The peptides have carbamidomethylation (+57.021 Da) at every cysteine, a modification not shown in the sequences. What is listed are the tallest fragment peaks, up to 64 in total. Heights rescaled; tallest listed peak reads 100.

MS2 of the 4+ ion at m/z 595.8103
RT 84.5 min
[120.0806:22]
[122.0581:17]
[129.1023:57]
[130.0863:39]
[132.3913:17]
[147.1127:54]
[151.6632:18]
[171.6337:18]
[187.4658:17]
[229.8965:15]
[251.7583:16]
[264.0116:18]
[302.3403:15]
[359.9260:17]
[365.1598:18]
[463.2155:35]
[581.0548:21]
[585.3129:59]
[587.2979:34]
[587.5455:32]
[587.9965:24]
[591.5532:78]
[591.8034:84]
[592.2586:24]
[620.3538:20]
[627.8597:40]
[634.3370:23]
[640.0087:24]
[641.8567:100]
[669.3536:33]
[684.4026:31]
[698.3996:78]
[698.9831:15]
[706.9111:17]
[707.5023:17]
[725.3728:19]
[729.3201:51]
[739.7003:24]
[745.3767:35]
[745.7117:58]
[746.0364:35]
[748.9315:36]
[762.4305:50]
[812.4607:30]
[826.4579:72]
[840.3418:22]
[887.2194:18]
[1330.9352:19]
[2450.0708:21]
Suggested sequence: unassigned
Measured neutral mass: 2379.212 Da

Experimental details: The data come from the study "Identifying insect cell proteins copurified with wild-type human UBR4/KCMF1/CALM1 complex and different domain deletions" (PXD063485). The sample comes from Trichoplusia ni. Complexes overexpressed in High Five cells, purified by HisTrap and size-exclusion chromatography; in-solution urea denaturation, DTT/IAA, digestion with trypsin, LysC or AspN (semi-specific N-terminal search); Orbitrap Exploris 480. Experimental condition: strain: High Five cells; material: purified recombinant human UBR4/KCMF1/CALM1 complex with copurified insect proteins; extract: HisTrap affinity and size-exclusion purification. Protease used: trypsin. The measurements used Orbitrap Exploris 480 as the mass spectrometer and HCD for fragmentation.